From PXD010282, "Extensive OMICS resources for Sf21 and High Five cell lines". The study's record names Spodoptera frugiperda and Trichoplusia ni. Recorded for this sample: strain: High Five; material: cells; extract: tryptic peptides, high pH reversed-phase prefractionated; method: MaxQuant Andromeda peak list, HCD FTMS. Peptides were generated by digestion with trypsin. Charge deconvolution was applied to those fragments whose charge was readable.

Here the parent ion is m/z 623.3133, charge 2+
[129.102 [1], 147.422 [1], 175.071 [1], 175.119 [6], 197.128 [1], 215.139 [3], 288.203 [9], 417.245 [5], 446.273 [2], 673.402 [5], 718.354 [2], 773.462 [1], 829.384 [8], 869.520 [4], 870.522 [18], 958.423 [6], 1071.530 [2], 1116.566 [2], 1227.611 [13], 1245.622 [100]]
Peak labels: y1 175.12, a2 215.14, y2 288.20, y3 417.25, y5 718.35, b6 829.38, b7 958.42, y8 1116.57, precursor 1245.62
Suggested sequence: ELERWDELR
Probability: 99%
Modified residues: none
Chemical formula: C54H84N16O18
Precursor error: -2.3 ppm
Explained intensity: 74%
Bonds covered: 5 of 8
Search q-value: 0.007
Observed mass: 1244.612 Da